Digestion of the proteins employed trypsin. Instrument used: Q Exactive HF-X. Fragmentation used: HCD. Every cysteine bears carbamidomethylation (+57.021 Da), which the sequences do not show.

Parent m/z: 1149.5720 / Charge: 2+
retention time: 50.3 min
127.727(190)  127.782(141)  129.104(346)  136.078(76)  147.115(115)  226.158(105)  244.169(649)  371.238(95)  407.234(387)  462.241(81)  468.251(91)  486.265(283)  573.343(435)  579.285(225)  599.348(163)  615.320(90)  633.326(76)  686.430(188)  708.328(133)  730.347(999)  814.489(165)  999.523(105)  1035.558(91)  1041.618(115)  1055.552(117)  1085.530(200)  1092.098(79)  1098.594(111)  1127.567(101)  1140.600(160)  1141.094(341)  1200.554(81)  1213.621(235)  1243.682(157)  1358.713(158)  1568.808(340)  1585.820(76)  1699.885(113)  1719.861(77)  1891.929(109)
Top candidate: TIRDEN[+0.9840]GIVVDYTIEGDYPK
P(correct): 99%
Molecular formula: C101H156N24O37
Cleavages seen: 10 of 19
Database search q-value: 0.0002
Observed mass: 2297.129 Da
Order not shown by the fragments: T1-E5, G7-V9, Y12-I14, G16-D17
Annotated peaks: y1-18 129.104, immonium Y 136.078, y1 147.115, y2-18 226.158, y2 244.169, y3 407.234, y5 579.285, b5 615.320, y6 708.328, b6 730.347, b9 999.523, y9 1085.530, b10 1098.594, y10 1200.554, b11 1213.621, y14 1568.808, b15 1719.861, b17 1891.929